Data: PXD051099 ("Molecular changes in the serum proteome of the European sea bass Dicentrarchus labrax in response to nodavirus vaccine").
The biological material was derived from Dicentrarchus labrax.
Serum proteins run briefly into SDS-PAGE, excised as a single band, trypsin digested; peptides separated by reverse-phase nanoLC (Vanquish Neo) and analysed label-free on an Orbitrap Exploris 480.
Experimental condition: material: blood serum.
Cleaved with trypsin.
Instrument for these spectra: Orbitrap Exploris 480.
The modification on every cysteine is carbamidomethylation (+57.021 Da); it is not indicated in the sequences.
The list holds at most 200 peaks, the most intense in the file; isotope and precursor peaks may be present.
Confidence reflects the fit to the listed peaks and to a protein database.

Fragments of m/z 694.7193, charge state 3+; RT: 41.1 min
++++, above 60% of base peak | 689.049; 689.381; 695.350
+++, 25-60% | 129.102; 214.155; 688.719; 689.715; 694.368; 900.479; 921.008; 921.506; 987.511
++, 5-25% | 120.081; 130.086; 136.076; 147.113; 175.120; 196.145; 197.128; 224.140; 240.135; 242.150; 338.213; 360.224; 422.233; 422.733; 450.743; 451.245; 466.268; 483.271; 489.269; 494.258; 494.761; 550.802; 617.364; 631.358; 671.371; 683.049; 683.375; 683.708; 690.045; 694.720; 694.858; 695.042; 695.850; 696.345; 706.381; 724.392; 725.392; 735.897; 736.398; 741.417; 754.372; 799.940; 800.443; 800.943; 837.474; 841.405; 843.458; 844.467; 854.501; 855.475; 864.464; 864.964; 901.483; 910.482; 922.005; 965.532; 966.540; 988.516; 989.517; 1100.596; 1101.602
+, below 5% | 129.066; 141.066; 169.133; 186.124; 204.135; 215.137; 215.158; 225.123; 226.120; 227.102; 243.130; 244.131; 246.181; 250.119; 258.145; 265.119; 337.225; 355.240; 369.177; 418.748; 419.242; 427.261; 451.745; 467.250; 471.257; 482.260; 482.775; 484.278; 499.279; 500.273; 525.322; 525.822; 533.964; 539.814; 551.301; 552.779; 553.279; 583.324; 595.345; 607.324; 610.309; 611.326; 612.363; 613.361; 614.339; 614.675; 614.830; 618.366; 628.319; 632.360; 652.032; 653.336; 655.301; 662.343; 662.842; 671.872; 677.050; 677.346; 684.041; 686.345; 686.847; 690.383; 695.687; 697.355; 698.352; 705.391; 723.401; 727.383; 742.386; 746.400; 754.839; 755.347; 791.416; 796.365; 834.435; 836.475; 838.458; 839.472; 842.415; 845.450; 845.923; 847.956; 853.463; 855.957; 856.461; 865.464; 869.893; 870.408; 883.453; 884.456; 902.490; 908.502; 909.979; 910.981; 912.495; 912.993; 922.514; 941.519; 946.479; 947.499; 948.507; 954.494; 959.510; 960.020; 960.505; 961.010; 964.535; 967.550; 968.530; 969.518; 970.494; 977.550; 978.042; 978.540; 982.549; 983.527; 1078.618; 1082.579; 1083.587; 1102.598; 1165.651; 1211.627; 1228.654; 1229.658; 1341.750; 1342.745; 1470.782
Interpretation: QLLEKELQLSGPEKENVK (confidence 99%)
Mods: none
Chemical formula: C91H156N24O31
Error: -0.4 ppm
Bond coverage: 17 of 17
Protein's organism: Dicentrarchus labrax
Residues the ladder does not order: none
Labelled peaks: 129.102: y1-H2O; 130.086: y1-NH3; 147.113: y1; 214.155: a2; 215.158: a2 isotope; 224.140: b2-H2O; 225.123: b2-NH3; 227.102: int PE; 240.135: int EK-H2O; 242.150: b2; 246.181: y2; 258.145: int EK; 337.225: b3-H2O; 338.213: b3-NH3; 355.240: b3; 360.224: y3; 418.748: b7-H2O^2; 419.242: b7-NH3^2; 422.233: y7^2; 422.733: y7^2 isotope; 450.743: y8^2; 451.245: y8^2 isotope; 451.745: y8^2 2nd isotope; 466.268: b4-H2O; 467.250: b4-NH3; 471.257: y4-H2O; 482.775: b8-H2O^2; 483.271: b8-NH3^2; 484.278: int ELQL; 489.269: y4; 494.258: y9^2; 494.761: y9^2 isotope; 500.273: int LEKE; 539.814: b9-NH3^2; 550.802: y10^2; 551.301: y10^2 isotope; 583.324: b10-NH3^2; 595.345: b5-NH3; 614.339: y16^3; 614.675: y16^3 isotope; 614.830: y11^2; 617.364: y5; 618.366: y5 isotope; 652.032: y17^3; 671.371: y12^2; 671.872: y12^2 isotope; 688.719: parent-H2O^3; 689.049: parent-NH3^3; 689.381: parent-NH3^3 isotope; 689.715: parent-NH3^3 2nd isotope; 690.045: parent-NH3^3 3rd isotope; 694.720: parent^3; 697.355: int PEKENV; 698.352: int PEKENV isotope; 723.401: b6-H2O; 724.392: b6-NH3; 725.392: b6-NH3 isotope; 727.383: y13-NH3^2; 735.897: y13^2; 736.398: y13^2 isotope; 741.417: b6; 746.400: y6; 799.940: y14^2; 800.443: y14^2 isotope; 800.943: y14^2 2nd isotope; 837.474: b7-NH3; 843.458: y7; 844.467: y7 isotope; 853.463: b15-NH3^2; 854.501: b7; 855.957: y15-NH3^2; 856.461: y15-NH3^2 isotope; 864.464: y15^2; 864.964: y15^2 isotope; 865.464: y15^2 2nd isotope; 883.453: y8-NH3; 884.456: y8-NH3 isotope; 900.479: y8; 901.483: y8 isotope; 902.490: y8 2nd isotope; 909.979: b16-H2O^2; 910.482: b16-NH3^2; 910.981: b16-NH3^2 isotope; 912.495: y16-NH3^2; 912.993: y16-NH3^2 isotope; 921.008: y16^2; 921.506: y16^2 isotope; 922.005: y16^2 2nd isotope; 922.514: y16^2 3rd isotope; 959.510: b17-H2O^2; 960.020: b17-NH3^2; 964.535: b8-H2O; 965.532: b8-NH3; 966.540: b8-NH3 isotope; 967.550: b8-NH3 2nd isotope; 968.530: b17^2; 970.494: y9-NH3; 977.550: y17^2; 982.549: b8; 987.511: y9; 988.516: y9 isotope; 989.517: y9 2nd isotope; 1078.618: b9-NH3; 1082.579: y10-H2O; 1083.587: y10-H2O isotope; 1100.596: y10; 1101.602: y10 isotope; 1102.598: y10 2nd isotope; 1165.651: b10-NH3; 1211.627: y11-NH3; 1228.654: y11; 1229.658: y11 isotope; 1341.750: y12; 1342.745: y12 isotope; 1470.782: y13